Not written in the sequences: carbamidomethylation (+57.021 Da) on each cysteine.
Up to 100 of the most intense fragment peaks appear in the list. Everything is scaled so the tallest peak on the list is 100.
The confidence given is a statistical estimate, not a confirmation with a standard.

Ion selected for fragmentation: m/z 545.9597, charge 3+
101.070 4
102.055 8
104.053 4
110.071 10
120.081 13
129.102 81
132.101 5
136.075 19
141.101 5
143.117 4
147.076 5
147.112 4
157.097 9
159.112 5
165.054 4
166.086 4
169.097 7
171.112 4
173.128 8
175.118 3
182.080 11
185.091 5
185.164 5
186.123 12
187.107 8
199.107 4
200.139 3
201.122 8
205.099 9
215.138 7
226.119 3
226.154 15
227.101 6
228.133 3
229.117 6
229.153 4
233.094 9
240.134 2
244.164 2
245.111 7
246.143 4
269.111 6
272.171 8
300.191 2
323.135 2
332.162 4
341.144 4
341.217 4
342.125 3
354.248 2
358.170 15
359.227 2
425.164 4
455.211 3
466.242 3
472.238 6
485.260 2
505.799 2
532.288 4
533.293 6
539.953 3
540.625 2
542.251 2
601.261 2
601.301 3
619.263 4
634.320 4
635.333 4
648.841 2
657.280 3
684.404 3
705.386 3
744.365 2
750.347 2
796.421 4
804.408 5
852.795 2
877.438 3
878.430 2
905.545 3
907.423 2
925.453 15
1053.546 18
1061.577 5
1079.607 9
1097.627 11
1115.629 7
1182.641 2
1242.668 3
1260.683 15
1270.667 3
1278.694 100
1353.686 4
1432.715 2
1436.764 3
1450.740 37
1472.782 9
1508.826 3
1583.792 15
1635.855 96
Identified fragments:
| m/z | ion |
|---|---|
| 104.053 | immonium M |
| 136.075 | immonium Y |
| 169.097 | b2-NH3 |
| 182.080 | y1 |
| 186.123 | b2 |
| 226.119 | b3-NH3 |
| 269.111 | y2 |
| 341.144 | b4-NH3 |
| 354.248 | internal-PKK |
| 358.170 | b4 |
| 539.953 | precursor-H2O^3 |
| 925.453 | y8 |
| 1053.546 | y9 |
| 1260.683 | y11-H2O |
| 1278.694 | y11 |
| 1436.764 | b14-H2O |
| 1450.740 | y13 |
| 1635.855 | precursor |
Shortlist: {"GKGDPKKPRGKMSSY": "good, 90%"}
Mods: none | Chemical formula: C70H118N22O21S | Calculated mass: 1634.8563 Da | Precursor mass error: +0.6 ppm | Backbone bonds with an ion: 6 of 14 | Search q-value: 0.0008 | Observed mass: 1634.857 Da | Stretches of unproven order: G1-K2, G3-D4, P5-K6, P8-S13

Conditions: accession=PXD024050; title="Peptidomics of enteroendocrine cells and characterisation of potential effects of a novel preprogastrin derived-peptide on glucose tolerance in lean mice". The sample material stems from Mus musculus. Protease digestion: not performed. Instrument of acquisition: Q Exactive.